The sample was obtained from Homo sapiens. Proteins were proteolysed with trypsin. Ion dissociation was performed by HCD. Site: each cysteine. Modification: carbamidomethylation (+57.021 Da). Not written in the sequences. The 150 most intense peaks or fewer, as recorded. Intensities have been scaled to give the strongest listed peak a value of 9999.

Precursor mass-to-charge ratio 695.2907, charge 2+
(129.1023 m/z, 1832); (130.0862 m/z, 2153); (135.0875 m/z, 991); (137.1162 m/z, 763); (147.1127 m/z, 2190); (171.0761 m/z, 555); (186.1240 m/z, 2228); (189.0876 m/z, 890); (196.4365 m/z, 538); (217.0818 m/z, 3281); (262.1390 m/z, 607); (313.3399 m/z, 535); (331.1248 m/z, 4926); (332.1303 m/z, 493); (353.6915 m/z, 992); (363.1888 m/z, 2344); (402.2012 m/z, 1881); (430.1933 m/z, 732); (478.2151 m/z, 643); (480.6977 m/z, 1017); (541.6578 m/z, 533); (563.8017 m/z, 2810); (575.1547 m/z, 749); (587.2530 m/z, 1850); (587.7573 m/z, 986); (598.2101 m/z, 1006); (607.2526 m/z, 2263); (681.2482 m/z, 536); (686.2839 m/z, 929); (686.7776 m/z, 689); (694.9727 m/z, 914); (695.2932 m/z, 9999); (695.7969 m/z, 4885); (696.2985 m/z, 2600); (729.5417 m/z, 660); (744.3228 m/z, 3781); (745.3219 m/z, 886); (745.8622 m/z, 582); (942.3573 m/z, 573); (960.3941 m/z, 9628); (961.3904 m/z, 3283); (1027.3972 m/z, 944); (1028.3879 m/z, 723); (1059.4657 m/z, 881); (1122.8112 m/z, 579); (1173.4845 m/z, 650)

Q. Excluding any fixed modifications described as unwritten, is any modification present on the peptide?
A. Yes. Reportable: deamidation on N2.

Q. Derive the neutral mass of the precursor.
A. 1388.567 Da [(m/z − 1.00728) × 2].

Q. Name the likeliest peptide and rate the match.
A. TN[Deamidated]NVSEHEDTDK
Confidence in the match: high
Lower-ranked matches: -

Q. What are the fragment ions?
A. 695.29 [prec²⁺] | 960.39 [y8] | 331.12 [b3] | 695.80 [prec²⁺ isotope] | 744.32 [y6] | 961.39 [y8 isotope] | 217.08 [b2] | 696.30 [prec²⁺ 2nd isotope] | 363.19 [y3] | 607.25 [y5] | 147.11 [y1] | 130.09 [y1-NH3] | 402.20 [a4] | 587.25 [y10²⁺] | 129.10 [y1-H2O] | 480.70 [y8²⁺] | 587.76 [y10²⁺ isotope] | 1027.40 [b9] | 686.28 [prec-H2O²⁺] | 189.09 [a2] | 745.32 [y6 isotope] | 1059.47 [y9] | 430.19 [b4] | 1173.48 [y10] | 478.22 [y4] | 262.14 [y2] | 332.13 [b3 isotope]

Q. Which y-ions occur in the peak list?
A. y1, y2, y3, y4, y5, y6, y8, y9 and y10.

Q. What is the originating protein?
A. Coatomer subunit beta (COPB1, P53618), residues 367 to 378.

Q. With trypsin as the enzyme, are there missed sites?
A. Zero.

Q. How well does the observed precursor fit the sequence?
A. The error is -1.7 ppm relative to the theoretical m/z of 695.2919.